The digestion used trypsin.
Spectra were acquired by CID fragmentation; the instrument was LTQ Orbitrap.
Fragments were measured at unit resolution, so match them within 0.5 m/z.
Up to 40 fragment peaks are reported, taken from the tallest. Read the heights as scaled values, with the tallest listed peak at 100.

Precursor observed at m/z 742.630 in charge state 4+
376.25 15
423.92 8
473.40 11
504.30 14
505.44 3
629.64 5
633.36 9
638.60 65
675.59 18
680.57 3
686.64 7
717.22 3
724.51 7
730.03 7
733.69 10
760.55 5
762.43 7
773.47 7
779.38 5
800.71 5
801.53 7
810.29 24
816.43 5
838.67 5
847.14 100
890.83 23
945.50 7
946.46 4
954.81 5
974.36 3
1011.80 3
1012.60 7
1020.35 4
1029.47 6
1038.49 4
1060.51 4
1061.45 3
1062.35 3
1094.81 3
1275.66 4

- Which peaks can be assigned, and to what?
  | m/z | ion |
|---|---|
| 376.25 | y1 |
| 423.92 | b6(2+) |
| 473.40 | b7(2+) |
| 504.30 | y2 |
| 505.44 | y2 iso1 |
| 633.36 | y3 |
| 638.60 | b10(2+) |
| 675.59 | y9(2+) |
| 760.55 | b12(2+) |
| 762.43 | y4 |
| 810.29 | b13(2+) |
| 847.14 | y12(2+) |
| 890.83 | y13(2+) |
| 945.50 | b7 |
| 946.46 | b7 iso1 |
| 1060.51 | b8 |
| 1275.66 | b10 |

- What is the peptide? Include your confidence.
  1. [+229.1629]-GVFEAIVDQSPFVPEETMEEQK[+229.1629] (prob. 99%)